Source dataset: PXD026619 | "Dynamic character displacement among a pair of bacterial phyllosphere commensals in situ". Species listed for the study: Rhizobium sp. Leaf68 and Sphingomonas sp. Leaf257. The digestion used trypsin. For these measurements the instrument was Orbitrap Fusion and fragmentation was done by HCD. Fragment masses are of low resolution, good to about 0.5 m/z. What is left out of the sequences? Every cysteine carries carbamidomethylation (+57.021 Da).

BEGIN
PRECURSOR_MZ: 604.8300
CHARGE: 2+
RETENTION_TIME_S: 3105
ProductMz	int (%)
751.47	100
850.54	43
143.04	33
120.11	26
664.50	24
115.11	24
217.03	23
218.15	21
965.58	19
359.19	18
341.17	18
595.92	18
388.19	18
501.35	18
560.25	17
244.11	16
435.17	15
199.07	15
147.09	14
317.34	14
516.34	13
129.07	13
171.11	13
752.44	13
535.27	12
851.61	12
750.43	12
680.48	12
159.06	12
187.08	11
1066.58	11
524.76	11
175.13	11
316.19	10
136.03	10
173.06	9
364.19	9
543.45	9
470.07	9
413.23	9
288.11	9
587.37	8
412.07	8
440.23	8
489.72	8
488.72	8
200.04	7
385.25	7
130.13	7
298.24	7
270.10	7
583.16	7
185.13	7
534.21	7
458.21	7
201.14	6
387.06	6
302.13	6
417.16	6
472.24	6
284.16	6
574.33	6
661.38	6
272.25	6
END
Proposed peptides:
  AATDVSYLAVAK [0.99]
Elemental formula: C54H89N13O18 | Precursor mass error: +0.5 ppm | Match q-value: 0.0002
Fragment matches: 115.11 [a2], 129.07 [y1-18], 136.03 [imm Y], 143.04 [b2], 147.09 [y1], 218.15 [y2], 244.11 [b3], 317.34 [y3], 341.17 [b4-18], 359.19 [b4], 388.19 [y4], 440.23 [b5-18], 458.21 [b5], 501.35 [y5], 595.92 [precursor-18^2], 664.50 [y6], 751.47 [y7], 752.44 [y7 M+1], 850.54 [y8], 851.61 [y8 M+1], 965.58 [y9], 1066.58 [y10]